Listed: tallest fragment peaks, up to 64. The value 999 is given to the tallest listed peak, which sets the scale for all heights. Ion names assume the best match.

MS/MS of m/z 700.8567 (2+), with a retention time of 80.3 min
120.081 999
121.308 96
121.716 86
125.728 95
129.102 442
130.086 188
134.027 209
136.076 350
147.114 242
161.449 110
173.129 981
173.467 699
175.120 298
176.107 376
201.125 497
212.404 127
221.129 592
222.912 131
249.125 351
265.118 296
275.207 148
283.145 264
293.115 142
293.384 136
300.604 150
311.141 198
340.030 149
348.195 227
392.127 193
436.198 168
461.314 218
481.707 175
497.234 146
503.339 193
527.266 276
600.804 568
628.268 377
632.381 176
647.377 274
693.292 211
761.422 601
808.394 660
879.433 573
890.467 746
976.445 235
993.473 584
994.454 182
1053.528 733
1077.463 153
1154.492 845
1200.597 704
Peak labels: {"y1 +R": 175.120, "y4 +LSK": 503.339, "y5 +E": 632.381, "y6 +E": 761.422, "y7 +E": 890.467, "y8 +Y": 1053.528, "y8(2+)": 527.266, "y9 +F": 1200.597, "y9(2+)": 600.804, "b2 +SI": 201.125, "b3 +F": 348.195, "b8-H2O": 993.473, "a2": 173.129, "internal-YE-CO": 265.118, "internal-FY-CO": 283.145, "internal-YE": 293.115, "internal-FY": 311.141, "imm F": 120.081, "imm Y": 136.076}
Top candidate: SIFYEEELSKR [0.99]
Modifications: none
Formula: C63H97N15O21
Mass error: +0.4 ppm
Matched intensity: 50%
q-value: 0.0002
Protein's organism: Homo sapiens
Stretches of unproven order: S1-I2, L8-K10

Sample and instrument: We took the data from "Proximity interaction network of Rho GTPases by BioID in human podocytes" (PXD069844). The analysed material came from Homo sapiens. Recorded for this sample: material: immortalized podocytes, streptavidin pulldown; treatment: BioID bait Rac1; genotype: wild type. Protein digestion was performed with trypsin. Mass spectrometer: Orbitrap Fusion.